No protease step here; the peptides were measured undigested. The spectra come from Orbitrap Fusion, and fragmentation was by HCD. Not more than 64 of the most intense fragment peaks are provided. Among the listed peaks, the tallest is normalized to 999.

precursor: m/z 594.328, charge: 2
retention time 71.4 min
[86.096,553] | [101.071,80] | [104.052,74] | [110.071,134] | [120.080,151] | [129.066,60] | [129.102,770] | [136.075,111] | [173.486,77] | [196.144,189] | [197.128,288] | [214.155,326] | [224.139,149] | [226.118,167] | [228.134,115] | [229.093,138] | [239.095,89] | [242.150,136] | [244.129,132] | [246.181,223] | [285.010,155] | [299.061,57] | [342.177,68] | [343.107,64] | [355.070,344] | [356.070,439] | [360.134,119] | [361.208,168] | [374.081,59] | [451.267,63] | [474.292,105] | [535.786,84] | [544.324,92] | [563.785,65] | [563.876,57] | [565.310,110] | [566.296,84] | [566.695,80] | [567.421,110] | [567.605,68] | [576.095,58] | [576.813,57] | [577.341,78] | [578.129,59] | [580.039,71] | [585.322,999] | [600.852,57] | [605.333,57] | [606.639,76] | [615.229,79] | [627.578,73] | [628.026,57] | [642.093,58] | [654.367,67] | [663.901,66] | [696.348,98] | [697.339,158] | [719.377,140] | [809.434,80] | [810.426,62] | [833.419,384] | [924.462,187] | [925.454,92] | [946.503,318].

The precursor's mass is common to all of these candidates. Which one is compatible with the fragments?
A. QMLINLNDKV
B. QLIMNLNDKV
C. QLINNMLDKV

C, namely QLINNMLDKV. The counts of b and y ions that match are 3 for A, 6 for B and 9 for C.

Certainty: 99%
Identified fragments: 585.322 is p-H2O²⁺ | 86.096 is imm(L/I) | 833.419 is y_7 | 214.155 is a_2 | 946.503 is y_8 | 246.181 is y_2 | 924.462 is b_8-H2O | 361.208 is y_3 | 697.339 is b_6-NH3 | 224.139 is b_2-H2O | 719.377 is y_6 | 229.093 is int NN | 242.150 is b_2 | 244.129 is int DK | 360.134 is int NNM | 228.134 is int IN | 565.310 is b_5-H2O | 474.292 is y_4 | 696.348 is b_6-H2O | 566.296 is b_5-NH3 | 535.786 is b_9²⁺ | 101.071 is a_1 | 809.434 is b_7-H2O | 104.052 is imm(M) | 342.177 is int INN | 451.267 is b_4-H2O | 810.426 is b_7-NH3 | 605.333 is y_5